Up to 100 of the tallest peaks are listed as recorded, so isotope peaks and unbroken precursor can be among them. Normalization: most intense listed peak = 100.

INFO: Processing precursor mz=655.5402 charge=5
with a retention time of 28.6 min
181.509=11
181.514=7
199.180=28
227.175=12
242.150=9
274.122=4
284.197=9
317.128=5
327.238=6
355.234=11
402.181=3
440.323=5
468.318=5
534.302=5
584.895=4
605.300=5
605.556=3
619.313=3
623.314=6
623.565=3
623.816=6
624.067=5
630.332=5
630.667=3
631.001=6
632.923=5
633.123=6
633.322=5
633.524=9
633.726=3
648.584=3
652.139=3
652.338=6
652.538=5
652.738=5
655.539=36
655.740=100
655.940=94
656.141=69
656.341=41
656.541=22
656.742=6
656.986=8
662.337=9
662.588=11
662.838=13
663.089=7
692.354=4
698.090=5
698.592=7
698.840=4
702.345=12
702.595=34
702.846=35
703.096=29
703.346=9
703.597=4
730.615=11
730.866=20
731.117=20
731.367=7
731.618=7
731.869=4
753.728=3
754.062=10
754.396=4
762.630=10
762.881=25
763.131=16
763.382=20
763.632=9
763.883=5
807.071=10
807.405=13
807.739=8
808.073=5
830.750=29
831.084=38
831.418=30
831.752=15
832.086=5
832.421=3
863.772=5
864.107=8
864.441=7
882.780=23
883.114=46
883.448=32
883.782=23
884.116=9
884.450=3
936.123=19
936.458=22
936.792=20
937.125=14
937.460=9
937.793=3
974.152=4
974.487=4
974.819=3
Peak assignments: 605.300 is y7; 630.332 is y20+++; 692.354 is y22+++ +AD; 753.728 is y24+++ +AL; 807.071 is y25+++ +C(cam); 830.750 is y26+++ +A; 863.772 is y27+++ +V; 882.780 is y28+++ +G; 936.123 is y29+++ +C(cam); 632.923 is y33^5; 227.175 is b2 +LL; 284.197 is b3 +G; 355.234 is b4 +A; 468.318 is b5 +L; 762.881 is b15-NH3++; 199.180 is a2; 327.238 is a4; 440.323 is a5; 652.139 is prec-NH3^5; 655.539 is prec^5; 242.150 is int. LGA; 317.128 is int. C(cam)GV; 402.181 is int. GALC(cam); 630.667 is y20+++ M+1; 631.001 is y20+++ M+2; 633.123 is y33^5 M+1; 633.322 is y33^5 M+2; 633.524 is y33^5 M+3; 652.338 is prec-NH3^5 M+1; 652.538 is prec-NH3^5 M+2; 652.738 is prec-NH3^5 M+3; 655.740 is prec^5 M+1; 655.940 is prec^5 M+2; 656.141 is prec^5 M+3; 763.382 is b15-NH3++ M+1; 763.883 is b15-NH3++ M+2; 807.405 is y25+++ M+1; 807.739 is y25+++ M+2; 808.073 is y25+++ M+3; 831.084 is y26+++ M+1; 831.418 is y26+++ M+2; 831.752 is y26+++ M+3; 864.107 is y27+++ M+1; 864.441 is y27+++ M+2; 883.114 is y28+++ M+1; 883.448 is y28+++ M+2; 883.782 is y28+++ M+3; 936.458 is y29+++ M+1; 936.792 is y29+++ M+2; 937.125 is y29+++ M+3
Likeliest peptide: LLGALC(cam)GVAC(cam)ALADRPGLLRPGGAGHDSGTGGAR
Conf.: 0.90
Modifications: carbamidomethylation on C6 and carbamidomethylation on C10
Elemental formula: C136H229N47O43S2
Calculated monoisotopic mass: 3272.6619 Da
Mass error: +0.8 ppm
Matched intensity: 65%
Protein match: Long flagella (LF3, Q6Y3H7)
Observed mass: 3272.665 Da

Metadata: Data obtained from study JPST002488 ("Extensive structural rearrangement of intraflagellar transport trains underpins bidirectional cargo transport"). The biological material was derived from Chlamydomonas reinhardtii. Conditions of this sample: strain: CC-4422 (dhc1b-3, mt+); genotype: dhc1b-3 temperature-sensitive dynein-2 heavy chain mutant; material: cilia; treatment: 34 °C for 10 hours, in situ DSSO cross-linking; medium: Tris-acetate-phosphate (TAP); extract: DSSO cross-linked peptides, size exclusion chromatography fraction; fraction: SEC A4. For digestion, trypsin was used. Acquisition instrument: Orbitrap Eclipse.